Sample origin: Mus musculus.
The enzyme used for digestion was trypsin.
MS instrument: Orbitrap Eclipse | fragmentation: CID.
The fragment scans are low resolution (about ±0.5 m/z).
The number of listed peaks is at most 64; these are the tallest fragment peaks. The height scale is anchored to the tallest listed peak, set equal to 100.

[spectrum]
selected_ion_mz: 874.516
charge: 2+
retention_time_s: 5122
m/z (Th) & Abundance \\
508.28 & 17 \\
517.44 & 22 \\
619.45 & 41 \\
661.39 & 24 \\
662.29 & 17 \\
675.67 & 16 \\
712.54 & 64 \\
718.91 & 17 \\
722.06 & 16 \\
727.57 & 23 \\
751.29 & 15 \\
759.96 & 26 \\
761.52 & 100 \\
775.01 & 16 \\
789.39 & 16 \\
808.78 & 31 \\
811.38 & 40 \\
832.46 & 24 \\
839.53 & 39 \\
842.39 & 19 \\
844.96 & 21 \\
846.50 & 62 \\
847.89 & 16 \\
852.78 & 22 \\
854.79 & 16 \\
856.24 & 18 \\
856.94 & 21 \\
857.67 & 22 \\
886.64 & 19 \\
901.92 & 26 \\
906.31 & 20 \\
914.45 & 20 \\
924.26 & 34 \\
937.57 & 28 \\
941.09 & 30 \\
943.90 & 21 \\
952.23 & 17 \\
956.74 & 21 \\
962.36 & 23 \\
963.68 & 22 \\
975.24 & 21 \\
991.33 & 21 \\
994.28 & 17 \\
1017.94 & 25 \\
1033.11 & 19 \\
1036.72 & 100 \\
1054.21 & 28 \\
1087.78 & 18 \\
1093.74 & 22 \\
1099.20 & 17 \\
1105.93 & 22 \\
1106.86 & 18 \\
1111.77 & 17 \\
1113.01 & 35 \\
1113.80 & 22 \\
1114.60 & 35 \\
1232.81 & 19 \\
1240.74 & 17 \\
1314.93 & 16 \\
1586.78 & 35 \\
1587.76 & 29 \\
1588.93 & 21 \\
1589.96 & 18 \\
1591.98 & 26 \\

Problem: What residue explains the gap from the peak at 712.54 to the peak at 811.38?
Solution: A difference of 98.84 is observed; it matches valine (V), residue mass 99.07.

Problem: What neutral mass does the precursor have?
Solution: In daltons, 1747.017, from (m/z − 1.00728) × 2.

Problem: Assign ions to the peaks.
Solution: 508.28 -> y_2, 661.39 -> b_3, 712.54 -> y_4, 811.38 -> y_5, 924.26 -> y_6, 937.57 -> b_5, 1036.72 -> b_6, 1087.78 -> y_7, 1093.74 -> b_7, 1240.74 -> b_8, 1314.93 -> y_9

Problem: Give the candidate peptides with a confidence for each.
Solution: (+304.21)-ENLYLVGFGK(+304.21)
How sure: firm

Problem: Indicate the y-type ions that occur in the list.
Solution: y2, y4, y5, y6, y7 and y9.